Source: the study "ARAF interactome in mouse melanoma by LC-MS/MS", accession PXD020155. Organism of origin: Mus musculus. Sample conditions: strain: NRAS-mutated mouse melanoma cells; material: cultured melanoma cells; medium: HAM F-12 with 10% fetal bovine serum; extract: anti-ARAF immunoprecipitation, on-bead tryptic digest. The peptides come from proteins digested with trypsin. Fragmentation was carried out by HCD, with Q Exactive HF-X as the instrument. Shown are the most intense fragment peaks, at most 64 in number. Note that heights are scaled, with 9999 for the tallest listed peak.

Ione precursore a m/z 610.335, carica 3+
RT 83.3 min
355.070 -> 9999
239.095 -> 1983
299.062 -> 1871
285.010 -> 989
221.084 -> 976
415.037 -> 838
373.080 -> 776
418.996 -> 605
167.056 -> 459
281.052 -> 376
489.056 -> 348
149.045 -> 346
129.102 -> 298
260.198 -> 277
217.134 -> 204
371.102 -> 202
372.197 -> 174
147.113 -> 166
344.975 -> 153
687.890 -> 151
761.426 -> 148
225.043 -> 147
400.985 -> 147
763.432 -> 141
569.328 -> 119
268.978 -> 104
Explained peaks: 147.113 -> y1 +K; 260.198 -> y2 +I; 569.328 -> y5 +PPD; 763.432 -> y7 +PP; 687.890 -> y12++; 761.426 -> y13++ +F; 129.102 -> y1-H2O
Top candidate: [Gln->pyro-Glu]-QVPFNEVRLPPPPDIK, probability 90%
PTMs: cyclisation to pyroglutamate on the N-terminus
Matched intensity: 6%
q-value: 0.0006
Protein match: RNA-binding protein FXR1 (Fxr1, Q61584)
Neutral mass: 1827.983 Da
Stretches of unproven order: Q1-P3, N5-L9, P12-D14